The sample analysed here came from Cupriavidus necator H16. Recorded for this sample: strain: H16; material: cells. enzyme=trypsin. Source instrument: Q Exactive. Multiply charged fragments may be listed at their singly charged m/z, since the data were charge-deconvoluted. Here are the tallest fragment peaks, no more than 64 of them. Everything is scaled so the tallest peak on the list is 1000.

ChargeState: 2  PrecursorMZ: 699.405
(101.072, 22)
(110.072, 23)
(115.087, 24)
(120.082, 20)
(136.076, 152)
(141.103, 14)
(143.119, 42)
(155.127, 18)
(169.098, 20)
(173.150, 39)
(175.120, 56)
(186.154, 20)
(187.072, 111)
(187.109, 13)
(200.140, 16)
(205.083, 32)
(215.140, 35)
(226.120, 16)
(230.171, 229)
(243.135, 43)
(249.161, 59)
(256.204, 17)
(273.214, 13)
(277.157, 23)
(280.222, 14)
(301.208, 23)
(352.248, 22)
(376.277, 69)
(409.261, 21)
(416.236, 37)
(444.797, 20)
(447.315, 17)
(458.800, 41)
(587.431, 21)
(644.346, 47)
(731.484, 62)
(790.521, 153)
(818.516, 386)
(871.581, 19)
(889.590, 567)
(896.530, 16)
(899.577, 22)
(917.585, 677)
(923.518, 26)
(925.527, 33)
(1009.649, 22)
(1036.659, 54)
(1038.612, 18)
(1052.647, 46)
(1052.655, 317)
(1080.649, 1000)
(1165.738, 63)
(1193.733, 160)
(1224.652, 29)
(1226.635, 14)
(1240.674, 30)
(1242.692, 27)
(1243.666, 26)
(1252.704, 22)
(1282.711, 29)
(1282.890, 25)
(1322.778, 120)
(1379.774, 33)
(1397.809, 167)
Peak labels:
205.083 → y2
587.431 → b1
731.484 → b3
818.516 → b4
917.585 → b5
1080.649 → b6
1193.733 → b7
1322.778 → b8
187.072 → y2-H2O
899.577 → b5-H2O
790.521 → a4
889.590 → a5
1052.655 → a6
1165.738 → a7
1397.809 → parent
169.098 → internal SV-H2O
187.109 → internal SV
215.140 → internal IE-CO
243.135 → internal IE
249.161 → internal YI-CO
277.157 → internal YI
136.076 → Y immonium
230.171 → tag ion
Assignment: [+229.1629]-K[+229.1629]GSSVYIEG
Match confidence: very high
Modifications: a TMT 6/10/11-plex tag on the N-terminus and a TMT 6/10/11-plex tag on K1
Molecular formula: C57[13C]8H106N12[15N]2O19
Calculated monoisotopic mass: 1396.7968 Da
Cleavages seen: 7 of 8
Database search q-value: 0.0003
Species: Cupriavidus necator
Order not fixed by the main ion series: G2-S3